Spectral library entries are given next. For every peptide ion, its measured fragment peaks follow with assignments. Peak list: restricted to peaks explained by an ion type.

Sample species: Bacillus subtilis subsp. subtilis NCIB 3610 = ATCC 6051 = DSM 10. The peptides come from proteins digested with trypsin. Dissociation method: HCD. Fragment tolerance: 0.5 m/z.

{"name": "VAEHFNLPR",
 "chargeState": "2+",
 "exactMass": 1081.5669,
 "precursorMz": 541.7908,
 "peak_mz": [272.12, 367.13, 392.34, 409.07, 456.98, 492.32, 499.34, 533.07, 646.21, 647.18, 783.35, 784.36, 908.57, 983.44],
 "int": [176, 430, 645, 83, 314, 999, 367, 621, 517, 191, 241, 100, 93, 104],
 "assignment": ["y2 or a3", "y3-H2O", "y6^2+", "a4", "y7^2+", "y8^2+", "y4", "parent-H2O^2+", "y5", "y5 13C", "y6", "y6 13C", "b8", "y8"]}
Est. probability: 99%

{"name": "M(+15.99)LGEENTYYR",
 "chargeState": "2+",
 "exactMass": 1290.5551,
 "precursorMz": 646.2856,
 "peak_mz": [233.12, 261.16, 300.12, 338.12, 447.21, 487.98, 501.19, 602.20, 637.17, 716.28, 717.32, 845.28, 846.48, 974.33, 1031.42, 1032.52, 1144.55],
 "int": [495, 188, 76, 72, 95, 72, 100, 106, 215, 336, 102, 528, 243, 999, 522, 227, 275],
 "assignment": ["a2", "b2", "b3-H2O", "y2", "b4", "y7^2+", "y3", "y4", "parent-H2O^2+", "y5", "y5 13C", "y6", "y6 13C", "y7", "y8", "y8 13C", "y9"]}
Est. probability: 99%

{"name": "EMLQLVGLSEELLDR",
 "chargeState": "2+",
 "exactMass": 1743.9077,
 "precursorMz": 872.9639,
 "peak_mz": [233.17, 261.14, 356.17, 374.20, 484.21, 502.12, 516.26, 645.32, 861.56, 974.49, 1031.53, 1032.64, 1130.58, 1131.56],
 "int": [149, 258, 211, 137, 265, 135, 148, 110, 388, 130, 999, 310, 573, 207],
 "assignment": ["a2", "b2", "b3-H2O", "b3", "b4-H2O", "b4", "y4", "y5", "y7", "y8", "y9", "y9 13C", "y10", "y10 13C"]}
Est. probability: 99%

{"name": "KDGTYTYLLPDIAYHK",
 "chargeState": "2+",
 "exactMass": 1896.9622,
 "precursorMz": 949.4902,
 "peak_mz": [227.06, 244.13, 266.10, 284.19, 301.11, 384.20, 402.14, 447.00, 518.22, 547.21, 565.10, 566.25, 631.25, 843.31, 844.14, 924.28, 1055.56],
 "int": [287, 564, 441, 999, 651, 411, 557, 387, 292, 239, 567, 227, 244, 559, 311, 224, 350],
 "assignment": ["b2-NH3", "b2", "y2-H2O", "y2", "b3", "b4-H2O", "b4", "y3", "y4", "b5-H2O", "b5", "b5 13C", "y5", "y7", "y7 13C", "b8-H2O", "b9"]}
Est. probability: 99%

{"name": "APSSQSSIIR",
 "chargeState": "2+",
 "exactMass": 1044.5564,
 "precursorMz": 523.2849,
 "peak_mz": [238.13, 256.21, 271.22, 288.20, 325.18, 401.21, 471.16, 487.94, 575.32, 576.37, 686.29, 687.29, 703.36, 704.35, 772.33, 790.36, 791.38, 859.39, 877.42, 878.50, 974.46, 975.48],
 "int": [27, 73, 31, 66, 39, 47, 39, 999, 345, 55, 42, 14, 197, 35, 29, 399, 97, 58, 798, 248, 62, 26],
 "assignment": ["b3-H2O", "b3", "y2-NH3", "y2", "b4-H2O", "y3", "b5", "y9^2+", "y5", "y5 13C", "y6-NH3", "y6-NH3 13C", "y6", "y6 13C", "y7-H2O", "y7", "y7 13C", "y8-H2O", "y8", "y8 13C", "y9", "y9 13C"]}
Est. probability: 99%